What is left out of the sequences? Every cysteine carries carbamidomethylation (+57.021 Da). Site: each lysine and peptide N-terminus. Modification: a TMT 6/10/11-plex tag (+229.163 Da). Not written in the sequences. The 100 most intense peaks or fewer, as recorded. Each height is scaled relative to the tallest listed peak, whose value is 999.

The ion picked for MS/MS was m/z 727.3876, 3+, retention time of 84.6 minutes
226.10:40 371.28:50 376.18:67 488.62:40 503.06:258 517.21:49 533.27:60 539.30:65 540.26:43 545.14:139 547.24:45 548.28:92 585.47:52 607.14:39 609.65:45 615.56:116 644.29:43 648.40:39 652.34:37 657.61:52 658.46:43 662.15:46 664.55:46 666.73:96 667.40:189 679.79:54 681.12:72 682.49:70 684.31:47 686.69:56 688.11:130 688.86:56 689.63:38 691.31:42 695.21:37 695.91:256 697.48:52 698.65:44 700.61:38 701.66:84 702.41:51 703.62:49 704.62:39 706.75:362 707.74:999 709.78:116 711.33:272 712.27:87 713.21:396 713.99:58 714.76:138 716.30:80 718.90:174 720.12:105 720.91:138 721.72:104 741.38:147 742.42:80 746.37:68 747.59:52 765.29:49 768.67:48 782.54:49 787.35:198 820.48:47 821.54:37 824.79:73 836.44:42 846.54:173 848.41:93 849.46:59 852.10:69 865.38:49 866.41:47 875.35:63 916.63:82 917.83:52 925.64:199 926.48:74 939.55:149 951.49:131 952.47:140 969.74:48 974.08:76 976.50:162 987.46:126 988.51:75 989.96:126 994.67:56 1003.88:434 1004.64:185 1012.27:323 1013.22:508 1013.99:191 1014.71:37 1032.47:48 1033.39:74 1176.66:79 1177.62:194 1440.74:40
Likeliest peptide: TTTWERPQPLPPGWER
Conf.: 0.99
Could also be: none
Precursor mass error: +1.5 ppm; Matched intensity: 23%; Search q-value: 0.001; From protein: NEDD4-like E3 ubiquitin-protein ligase WWP1 (WWP1, Q9H0M0); Location: 374-389
Explained peaks: y_4 at 547.24; y_5 +P at 644.29; y_6 +P at 741.38; y_8 +PL at 951.49; y_10 +PQ at 1176.66; y_11 2+ +R at 666.73; y_15 2+ at 925.64; b_3 +TTT at 533.27; b_5 +WE at 848.41; b_6 2+ +R at 503.06; b_8 2+ +PQ at 615.56; b_15 2+ at 1003.88; y_7-H2O at 836.44; y_15-H2O 2+ at 916.63; b_6-NH3 at 987.46; b_10-H2O 2+ at 711.33; a_6 at 976.50; y_6 13C at 742.42; b_5 13C at 849.46; b_6-NH3 13C at 988.51

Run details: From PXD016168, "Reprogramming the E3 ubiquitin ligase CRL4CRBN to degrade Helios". The sample is from Homo sapiens. Conditions of this sample: run type: fraction series; strain: Jurkat; material: cells; health: T-cell acute lymphoblastic leukemia cell line; time: 4 hours; tmt channels: vehicle (DMSO) x3, ALV1 1 µM, ALV2 1 µM; fraction: 3. enzyme=trypsin. Acquisition: CID on Orbitrap Fusion Lumos. Fragment tolerance: 0.5 m/z.